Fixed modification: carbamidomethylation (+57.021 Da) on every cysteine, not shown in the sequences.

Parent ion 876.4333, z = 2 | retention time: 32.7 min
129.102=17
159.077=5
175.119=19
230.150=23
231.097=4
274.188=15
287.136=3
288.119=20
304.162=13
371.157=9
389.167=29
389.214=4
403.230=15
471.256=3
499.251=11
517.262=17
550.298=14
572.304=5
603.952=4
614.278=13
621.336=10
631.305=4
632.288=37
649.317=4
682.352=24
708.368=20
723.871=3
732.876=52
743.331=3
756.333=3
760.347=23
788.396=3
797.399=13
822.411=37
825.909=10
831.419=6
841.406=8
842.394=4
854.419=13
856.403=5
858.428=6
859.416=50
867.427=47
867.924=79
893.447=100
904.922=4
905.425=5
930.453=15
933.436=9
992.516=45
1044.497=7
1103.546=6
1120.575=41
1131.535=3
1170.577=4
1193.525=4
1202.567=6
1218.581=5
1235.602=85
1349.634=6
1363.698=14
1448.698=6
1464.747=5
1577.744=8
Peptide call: TGETKDQVANSAFVER (prob. 99%)
Modified residues: none
Molecular formula: C73H118N22O28
Matched intensity: 90%
Backbone bonds with an ion: 15 of 15
Organism: Homo sapiens
Neutral mass: 1750.852 Da
Fragment ions: 175.119: y1, 304.162: y2, 403.230: y3, 550.298: y4, 621.336: y5, 708.368: y6, 822.411: y7, 893.447: y8, 992.516: y9, 1120.575: y10, 1235.602: y11, 1363.698: y12, 682.352: y12²⁺, 1464.747: y13, 732.876: y13²⁺, 797.399: y14²⁺, 825.909: y15²⁺, 159.077: b2, 288.119: b3, 389.167: b4, 517.262: b5, 632.288: b6, 760.347: b7, 859.416: b8, 930.453: b9, 1044.497: b10, 1131.535: b11, 1202.567: b12, 1349.634: b13, 1448.698: b14, 1577.744: b15, 287.136: y2-NH3, 1103.546: y10-NH3, 1218.581: y11-NH3, 723.871: y13-H2O²⁺, 788.396: y14-H2O²⁺, 371.157: b4-H2O, 499.251: b5-H2O, 614.278: b6-H2O, 841.406: b8-H2O, 842.394: b8-NH3, 831.419: a8, 867.427: parent-H2O²⁺, 867.924: parent-NH3²⁺, 230.150: internal TK, 231.097: internal ET, 471.256: internal KDQV

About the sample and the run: Species: Homo sapiens. Experimental condition: clinical group: histologically normal; time: fetal; material: liver; extract: basic reversed-phase peptide fractionation; method: basic reversed-phase fractionation, LTQ Orbitrap Elite; fraction: 13. Frag. method: HCD.